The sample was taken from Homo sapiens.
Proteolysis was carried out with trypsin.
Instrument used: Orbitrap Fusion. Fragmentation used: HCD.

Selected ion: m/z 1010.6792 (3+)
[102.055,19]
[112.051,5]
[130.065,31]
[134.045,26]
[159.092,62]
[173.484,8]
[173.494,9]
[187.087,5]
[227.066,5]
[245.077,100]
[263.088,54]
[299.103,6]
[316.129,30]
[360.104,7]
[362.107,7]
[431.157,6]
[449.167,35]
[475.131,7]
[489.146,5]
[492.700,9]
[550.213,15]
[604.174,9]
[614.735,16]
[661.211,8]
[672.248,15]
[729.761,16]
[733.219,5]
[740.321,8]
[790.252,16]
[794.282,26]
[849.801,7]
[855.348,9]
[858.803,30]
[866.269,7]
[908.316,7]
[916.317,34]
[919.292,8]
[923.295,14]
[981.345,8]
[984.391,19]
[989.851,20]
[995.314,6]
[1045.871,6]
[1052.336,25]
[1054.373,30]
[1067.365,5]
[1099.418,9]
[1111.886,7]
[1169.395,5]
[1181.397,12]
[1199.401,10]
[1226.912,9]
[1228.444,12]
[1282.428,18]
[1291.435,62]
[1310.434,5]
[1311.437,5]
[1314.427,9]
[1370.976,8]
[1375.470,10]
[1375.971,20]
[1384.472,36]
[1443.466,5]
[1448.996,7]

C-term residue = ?
Aspartate (D).

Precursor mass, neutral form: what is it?
Taking the proton mass 1.00728 off the m/z and then multiplying by 3 gives 3029.016 Da.

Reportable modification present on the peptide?
No, there is none to report.

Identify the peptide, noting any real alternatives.
AIHSSDEDEDEDDEEDFEDDDEWED
Confidence: confident, 99%
Alternatives: none

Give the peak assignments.
102.06 (E immonium); 134.05 (y1); 159.09 (W immonium); 245.08 (y2-H2O); 263.09 (y2); 316.13 (internal EW); 360.10 (internal DED); 431.16 (y3-H2O); 449.17 (y3); 475.13 (internal DEDD); 489.15 (internal DEDE); 492.70 (b9(2+)); 550.21 (b10(2+)); 614.74 (b11(2+)); 672.25 (b12(2+)); 729.76 (b13(2+)); 740.32 (b7); 790.25 (y6-H2O); 794.28 (b14(2+)); 849.80 (b15-H2O(2+)); 855.35 (b8); 858.80 (b15(2+)); 916.32 (b16(2+)); 923.30 (y7); 984.39 (b9); 989.85 (b17(2+)); 1052.34 (y8); 1054.37 (b18(2+)); 1099.42 (b10); 1111.89 (b19(2+)); 1169.40 (b20(2+)); 1181.40 (y9-H2O); 1199.40 (y9); 1226.91 (b21(2+)); 1282.43 (b22-H2O(2+)); 1291.44 (b22(2+)); 1314.43 (y10); 1375.47 (b23-H2O(2+)); 1375.97 (b23-H2O(2+)+i); 1384.47 (b23(2+)); 1443.47 (y11); 1449.00 (b24(2+))

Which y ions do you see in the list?
y1, y2, y3, y7, y8, y9, y10 and y11.

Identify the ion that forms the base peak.
mz=245.077; ion=y2-H2O; description=the last 2 residues (ED), charge 1+ after loss of water

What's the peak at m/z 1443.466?
The ion at m/z 1443.466 is y11, corresponding to the last 11 residues (EDFEDDDEWED), charge 1+.